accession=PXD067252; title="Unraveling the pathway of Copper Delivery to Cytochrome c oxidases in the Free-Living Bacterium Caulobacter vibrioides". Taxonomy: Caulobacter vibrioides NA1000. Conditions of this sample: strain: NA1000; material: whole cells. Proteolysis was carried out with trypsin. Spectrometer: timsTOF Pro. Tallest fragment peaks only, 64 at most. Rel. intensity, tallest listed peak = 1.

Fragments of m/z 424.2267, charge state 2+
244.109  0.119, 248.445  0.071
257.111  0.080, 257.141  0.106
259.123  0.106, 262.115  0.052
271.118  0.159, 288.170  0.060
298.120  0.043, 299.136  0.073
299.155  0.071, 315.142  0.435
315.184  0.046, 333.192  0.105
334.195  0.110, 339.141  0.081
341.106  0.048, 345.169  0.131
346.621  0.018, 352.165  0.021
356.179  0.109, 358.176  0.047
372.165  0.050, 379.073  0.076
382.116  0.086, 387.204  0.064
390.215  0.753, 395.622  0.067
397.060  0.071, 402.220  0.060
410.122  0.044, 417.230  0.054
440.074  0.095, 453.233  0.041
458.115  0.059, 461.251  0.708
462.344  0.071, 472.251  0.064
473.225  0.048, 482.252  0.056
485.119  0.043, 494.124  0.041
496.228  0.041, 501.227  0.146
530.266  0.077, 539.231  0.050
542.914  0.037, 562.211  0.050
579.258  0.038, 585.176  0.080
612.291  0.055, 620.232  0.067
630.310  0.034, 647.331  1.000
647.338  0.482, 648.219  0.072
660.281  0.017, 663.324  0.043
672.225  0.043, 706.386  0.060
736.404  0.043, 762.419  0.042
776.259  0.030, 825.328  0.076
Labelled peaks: 647.331 y5, 390.215 y3, 461.251 y4, 501.227 int. WAGW, 333.192 y2, 387.204 b3, 315.184 y2-H2O, 630.310 y5-NH3
Possible sequences:
1) SLWAGWK | 95%
Modifications: none | Formula: C42H58N10O9 | Calculated monoisotopic mass: 846.4388 Da | Error: +0.0 ppm | Protein: Amino acid efflux permease (CCNA_00125, A0A0H3C614) | Protein positions: 107-113 | Organism: Caulobacter vibrioides | Precursor neutral mass: 846.439 Da